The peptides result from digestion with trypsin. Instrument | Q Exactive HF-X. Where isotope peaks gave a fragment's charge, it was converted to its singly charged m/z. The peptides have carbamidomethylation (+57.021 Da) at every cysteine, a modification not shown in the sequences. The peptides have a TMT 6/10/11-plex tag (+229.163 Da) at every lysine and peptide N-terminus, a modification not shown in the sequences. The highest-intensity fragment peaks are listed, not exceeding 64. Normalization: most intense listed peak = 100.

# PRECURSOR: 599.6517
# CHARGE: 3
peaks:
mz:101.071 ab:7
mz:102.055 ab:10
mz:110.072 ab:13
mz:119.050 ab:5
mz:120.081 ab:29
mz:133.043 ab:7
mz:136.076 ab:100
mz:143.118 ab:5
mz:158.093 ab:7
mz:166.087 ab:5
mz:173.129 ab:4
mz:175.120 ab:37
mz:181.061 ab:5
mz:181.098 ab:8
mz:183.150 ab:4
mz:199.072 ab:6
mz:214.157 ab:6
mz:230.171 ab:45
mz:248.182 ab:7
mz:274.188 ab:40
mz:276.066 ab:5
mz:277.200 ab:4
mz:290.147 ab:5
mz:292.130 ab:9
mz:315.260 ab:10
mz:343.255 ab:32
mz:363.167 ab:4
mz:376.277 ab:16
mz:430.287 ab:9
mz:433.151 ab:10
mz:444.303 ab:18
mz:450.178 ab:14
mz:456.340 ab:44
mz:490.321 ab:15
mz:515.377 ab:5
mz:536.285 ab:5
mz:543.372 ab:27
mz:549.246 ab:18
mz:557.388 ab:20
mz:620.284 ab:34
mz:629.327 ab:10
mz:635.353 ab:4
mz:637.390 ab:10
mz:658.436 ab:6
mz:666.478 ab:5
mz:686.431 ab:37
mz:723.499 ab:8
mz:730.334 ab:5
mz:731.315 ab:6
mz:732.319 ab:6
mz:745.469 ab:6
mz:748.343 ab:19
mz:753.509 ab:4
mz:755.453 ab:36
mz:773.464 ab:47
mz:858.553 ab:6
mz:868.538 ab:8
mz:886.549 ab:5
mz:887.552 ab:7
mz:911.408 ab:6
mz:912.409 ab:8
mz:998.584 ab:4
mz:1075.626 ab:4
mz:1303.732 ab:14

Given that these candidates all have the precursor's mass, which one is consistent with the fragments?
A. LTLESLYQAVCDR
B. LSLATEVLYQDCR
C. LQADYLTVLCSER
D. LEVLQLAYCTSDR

Choice A (LTLESLYQAVCDR). Matches (b and y ions) = 13 for A, 5 for B, 2 for C and 3 for D.

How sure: near certain
Matched peaks:
- 136.076: imm Y
- 773.464: b5+
- 230.171: tag ion
- 175.120: y1+
- 686.431: b4+
- 755.453: b5-H2O+
- 620.284: y5+
- 343.255: b1+
- 557.388: b3+
- 748.343: y6+
- 549.246: y4+
- 444.303: b2+
- 450.178: y3+
- 102.055: imm E
- 433.151: y3-NH3+
- 315.260: a1+
- 292.130: YQ internal
- 868.538: b6-H2O+
- 133.043: imm C(cam)
- 101.071: imm Q
- 158.093: y1-NH3+
- 858.553: a6+
- 731.315: y6-NH3+
- 745.469: a5+
- 658.436: a4+
- 911.408: y7+
- 886.549: b6+
- 730.334: y6-H2O+
- 276.066: CD internal
- 290.147: y2+
- 363.167: YQA internal